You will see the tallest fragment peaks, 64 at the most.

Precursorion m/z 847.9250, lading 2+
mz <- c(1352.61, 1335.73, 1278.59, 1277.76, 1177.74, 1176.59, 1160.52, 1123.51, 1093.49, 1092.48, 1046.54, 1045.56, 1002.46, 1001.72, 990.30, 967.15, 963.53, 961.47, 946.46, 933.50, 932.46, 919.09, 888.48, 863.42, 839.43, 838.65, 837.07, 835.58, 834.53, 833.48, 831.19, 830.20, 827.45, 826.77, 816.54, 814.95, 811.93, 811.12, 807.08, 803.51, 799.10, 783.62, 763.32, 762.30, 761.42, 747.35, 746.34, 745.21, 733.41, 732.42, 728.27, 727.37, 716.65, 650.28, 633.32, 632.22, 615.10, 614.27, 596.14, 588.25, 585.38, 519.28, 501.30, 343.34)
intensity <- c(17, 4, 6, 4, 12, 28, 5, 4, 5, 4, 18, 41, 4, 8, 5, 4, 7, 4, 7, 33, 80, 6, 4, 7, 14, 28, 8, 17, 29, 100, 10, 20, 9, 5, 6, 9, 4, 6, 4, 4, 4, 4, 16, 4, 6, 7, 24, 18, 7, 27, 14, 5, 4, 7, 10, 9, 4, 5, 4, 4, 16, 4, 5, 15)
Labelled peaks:
| m/z | ion |
|---|---|
| 343.34 | y3 +PVK |
| 585.38 | y5 +NQ |
| 732.42 | y6 +F |
| 833.48 | y7 +T |
| 932.46 | y8 +V |
| 1045.56 | y9 +I |
| 1176.59 | y10 +M |
| 1277.76 | y11 +T |
| 519.28 | b5 |
| 650.28 | b6 +M |
| 763.32 | b7 +I |
| 963.53 | b9 +VT |
| 1352.61 | b12 +FNQ |
| 501.30 | b5-H2O |
| 632.22 | b6-H2O |
| 633.32 | b6-NH3 |
| 746.34 | b7-NH3 |
| 946.46 | b9-NH3 |
| 1092.48 | b10-H2O |
| 1093.49 | b10-NH3 |
| 1335.73 | b12-NH3 |
| 733.41 | y6 M+1 |
| 747.35 | b7-NH3 M+1 |
| 834.53 | y7 M+1 |
| 933.50 | y8 M+1 |
| 1046.54 | y9 M+1 |
| 1177.74 | y10 M+1 |
Rank 1: TSDNTMIVTFNQPVK (very strong, 99%)
PTMs: none | Molecular formula: C73H119N19O25S | Precursor mass error: +0.5 ppm | Share of listed intensity explained: 66% | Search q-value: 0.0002 | Observed mass: 1693.835 Da | Order not shown by the fragments: T1-N4, N11-Q12, P13-K15

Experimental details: Organisms in this study: Bathymodiolus thermophilus and Bathymodiolus azoricus. Conditions of this sample: material: gill tissue. Enzymatic digestion was performed using trypsin. Fragment tolerance: 0.5 m/z.